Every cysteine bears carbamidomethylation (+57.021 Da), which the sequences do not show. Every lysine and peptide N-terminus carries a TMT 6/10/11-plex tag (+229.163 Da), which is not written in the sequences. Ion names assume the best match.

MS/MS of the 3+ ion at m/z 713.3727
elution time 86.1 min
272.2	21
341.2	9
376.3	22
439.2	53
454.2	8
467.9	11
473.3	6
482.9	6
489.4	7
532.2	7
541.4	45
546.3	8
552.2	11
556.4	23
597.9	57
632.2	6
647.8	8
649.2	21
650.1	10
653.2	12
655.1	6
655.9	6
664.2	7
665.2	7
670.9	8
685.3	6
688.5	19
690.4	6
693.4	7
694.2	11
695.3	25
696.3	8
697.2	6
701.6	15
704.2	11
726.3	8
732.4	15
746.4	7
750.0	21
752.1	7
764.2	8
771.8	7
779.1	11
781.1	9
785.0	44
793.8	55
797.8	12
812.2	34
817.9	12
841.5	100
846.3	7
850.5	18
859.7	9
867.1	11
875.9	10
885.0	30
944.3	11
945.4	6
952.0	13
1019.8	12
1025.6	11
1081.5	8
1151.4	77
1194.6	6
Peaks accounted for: y2 at 272.2 | y3 at 439.2 | y4 at 552.2 | y5 at 653.2 | y6 at 781.1 | y7 at 944.3 | y11^2 at 694.2 | b8 at 1081.5 | b8^2 at 541.4 | b9 at 1194.6 | b9^2 at 597.9 | b12^2 at 793.8 | b13^2 at 850.5 | y3-H3PO4 at 341.2 | y4-H3PO4 at 454.2 | y6-NH3 at 764.2 | y7-H3PO4 at 846.3 | y12-H3PO4^2 at 701.6 | b12-H2O^2 at 785.0 | b13-H2O^2 at 841.5 | b14-H3PO4^2 at 885.0 | y7 M+1 at 945.4
Best match: QSPPLSLEIYQTLS[+79.9663]PR (confident)
Elemental formula: C90[13C]4H154N22[15N]O31P
Monoisotopic mass: 2137.1023 Da
Backbone bonds with an ion: 8 of 15
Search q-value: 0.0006
Organism: Homo sapiens
Precursor neutral mass: 2137.096 Da
Residues the ladder does not order: Q1-L5, S6-E8, P15-R16

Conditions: Taxonomy: Homo sapiens. Conditions of this sample: strain: HEK293T; material: cells; extract: phosphopeptide enrichment (Fe-NTA); fraction: 6. Protein cleavage by trypsin. Instrument: Orbitrap Fusion Lumos (fragmentation by CID). Fragments were measured at unit resolution, so match them within 0.5 m/z.